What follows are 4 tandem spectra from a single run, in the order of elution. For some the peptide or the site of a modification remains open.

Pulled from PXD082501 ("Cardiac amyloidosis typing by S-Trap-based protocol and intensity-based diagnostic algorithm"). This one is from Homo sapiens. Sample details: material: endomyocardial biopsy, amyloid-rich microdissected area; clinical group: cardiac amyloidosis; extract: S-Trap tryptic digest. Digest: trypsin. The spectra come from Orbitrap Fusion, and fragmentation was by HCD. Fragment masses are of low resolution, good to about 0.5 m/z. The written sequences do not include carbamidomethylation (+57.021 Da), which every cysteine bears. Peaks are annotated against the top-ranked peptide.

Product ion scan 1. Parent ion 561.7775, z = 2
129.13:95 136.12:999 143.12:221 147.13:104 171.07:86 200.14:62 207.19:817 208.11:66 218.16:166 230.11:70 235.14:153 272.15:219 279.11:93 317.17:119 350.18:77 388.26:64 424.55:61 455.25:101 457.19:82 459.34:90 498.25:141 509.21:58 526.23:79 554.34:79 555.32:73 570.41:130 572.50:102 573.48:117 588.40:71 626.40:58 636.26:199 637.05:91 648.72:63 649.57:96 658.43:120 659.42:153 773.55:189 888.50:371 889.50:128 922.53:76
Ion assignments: -
Sequence: no confident match
Observed mass: 1121.540 Da

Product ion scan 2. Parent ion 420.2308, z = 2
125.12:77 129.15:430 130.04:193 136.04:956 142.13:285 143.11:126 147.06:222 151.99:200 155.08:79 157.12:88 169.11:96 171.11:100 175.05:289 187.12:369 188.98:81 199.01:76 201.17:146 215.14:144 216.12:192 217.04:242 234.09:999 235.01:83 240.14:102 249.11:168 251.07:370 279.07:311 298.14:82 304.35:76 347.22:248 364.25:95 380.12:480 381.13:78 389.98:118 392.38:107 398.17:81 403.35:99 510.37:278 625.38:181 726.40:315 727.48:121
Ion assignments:
* 129.15 = y1-H2O
* 136.04 = Y immonium
* 147.06 = y1
* 187.12 = a2
* 215.14 = b2
* 216.12 = y2-H2O
* 234.09 = y2
* 304.35 = y5-H2O(2+)
* 347.22 = y3
* 510.37 = y4
* 625.38 = y5
* 726.40 = y6
* 727.48 = y6+i
Sequence: LTDYISK 0.95
Elemental formula: C38H62N8O13 | Taxon: Homo sapiens | Observed mass: 838.447 Da

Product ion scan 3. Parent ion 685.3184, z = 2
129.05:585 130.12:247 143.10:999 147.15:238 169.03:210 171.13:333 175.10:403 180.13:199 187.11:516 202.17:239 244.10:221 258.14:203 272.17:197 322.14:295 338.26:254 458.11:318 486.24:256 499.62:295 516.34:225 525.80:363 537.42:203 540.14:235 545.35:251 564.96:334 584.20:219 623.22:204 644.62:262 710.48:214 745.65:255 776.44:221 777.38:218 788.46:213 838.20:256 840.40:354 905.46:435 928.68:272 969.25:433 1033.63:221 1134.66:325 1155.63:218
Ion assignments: -
Sequence: unknown
Observed mass: 1368.622 Da

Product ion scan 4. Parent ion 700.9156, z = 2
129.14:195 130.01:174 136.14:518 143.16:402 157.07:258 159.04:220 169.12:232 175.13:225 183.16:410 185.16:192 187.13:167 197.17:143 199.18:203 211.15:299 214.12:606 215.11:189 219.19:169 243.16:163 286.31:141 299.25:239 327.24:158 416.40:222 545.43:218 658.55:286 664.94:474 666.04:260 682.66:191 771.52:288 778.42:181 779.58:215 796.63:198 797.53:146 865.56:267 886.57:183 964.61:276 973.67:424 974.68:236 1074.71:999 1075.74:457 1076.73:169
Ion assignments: -
Sequence: none found
Observed mass: 1399.817 Da